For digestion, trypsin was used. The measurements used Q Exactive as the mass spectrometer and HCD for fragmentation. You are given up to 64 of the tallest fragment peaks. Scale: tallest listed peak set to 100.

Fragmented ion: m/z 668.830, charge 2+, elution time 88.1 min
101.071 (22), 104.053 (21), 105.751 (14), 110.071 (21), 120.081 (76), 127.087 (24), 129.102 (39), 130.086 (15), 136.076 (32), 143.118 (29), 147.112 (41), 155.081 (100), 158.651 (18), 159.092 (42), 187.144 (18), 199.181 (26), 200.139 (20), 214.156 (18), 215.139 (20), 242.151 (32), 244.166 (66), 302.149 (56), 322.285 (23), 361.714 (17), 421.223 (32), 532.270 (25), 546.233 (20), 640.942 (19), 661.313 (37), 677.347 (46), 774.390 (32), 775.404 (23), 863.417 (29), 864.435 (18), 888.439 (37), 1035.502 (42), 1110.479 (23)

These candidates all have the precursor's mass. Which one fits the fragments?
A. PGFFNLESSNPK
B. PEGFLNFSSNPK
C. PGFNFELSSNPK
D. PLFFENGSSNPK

(A)
Ion matches (b and y): 9 for A, 3 for B, 7 for C and 3 for D.

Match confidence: 99%
Peak identities:
120.081,F immonium
127.087,a2
129.102,y1-18
130.086,y1-17
147.112,y1
155.081,b2
244.166,y2
302.149,b3
532.270,y5
546.233,b5-17
661.313,y6
774.390,y7
888.439,y8
1035.502,y9